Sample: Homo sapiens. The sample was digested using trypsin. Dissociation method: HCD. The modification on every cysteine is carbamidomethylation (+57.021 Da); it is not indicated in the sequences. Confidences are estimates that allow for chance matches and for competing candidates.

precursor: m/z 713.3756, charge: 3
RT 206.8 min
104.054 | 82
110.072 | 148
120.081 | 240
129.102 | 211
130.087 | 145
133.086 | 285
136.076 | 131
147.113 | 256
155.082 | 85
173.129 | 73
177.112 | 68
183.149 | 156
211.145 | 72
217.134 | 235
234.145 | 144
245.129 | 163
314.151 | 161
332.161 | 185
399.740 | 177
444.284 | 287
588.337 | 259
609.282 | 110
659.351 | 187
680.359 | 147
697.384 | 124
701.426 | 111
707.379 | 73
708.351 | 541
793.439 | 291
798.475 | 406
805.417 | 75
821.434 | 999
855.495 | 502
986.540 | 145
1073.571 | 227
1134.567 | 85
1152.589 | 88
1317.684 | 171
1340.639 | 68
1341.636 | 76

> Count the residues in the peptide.
A total of 20 residues.

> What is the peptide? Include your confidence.
GRTMYVIPFSMGPLGSPLSK
Confidence: 99%

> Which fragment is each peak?
821.43	b7
708.35	b6
855.50	y9
798.48	y8
793.44	a7
444.28	y4
588.34	y6
147.11	y1
120.08	imm. F
217.13	int(PF-CO)
1073.57	y11
129.10	y1-H2O
659.35	y13++
332.16	int(PFS)
399.74	y8++
1317.68	y13
245.13	int(PF)
314.15	int(PFS-H2O)
183.15	int(IP-CO)
680.36	a6
986.54	y10
130.09	y1-NH3
234.15	y2
136.08	imm. Y
701.43	y7
609.28	b5
1152.59	b10
155.08	int(GP)
1134.57	b10-H2O
104.05	imm. M
1341.64	b12 isotope
707.38	prec-H2O+++
211.15	int(IP)
1340.64	b12

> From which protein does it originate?
Phosphoenolpyruvate carboxykinase, cytosolic [GTP] (PCK1, P35558), residues 136 to 155.

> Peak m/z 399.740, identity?
m/z 399.740 is y8++: the last 8 residues (PLGSPLSK), charge 2+.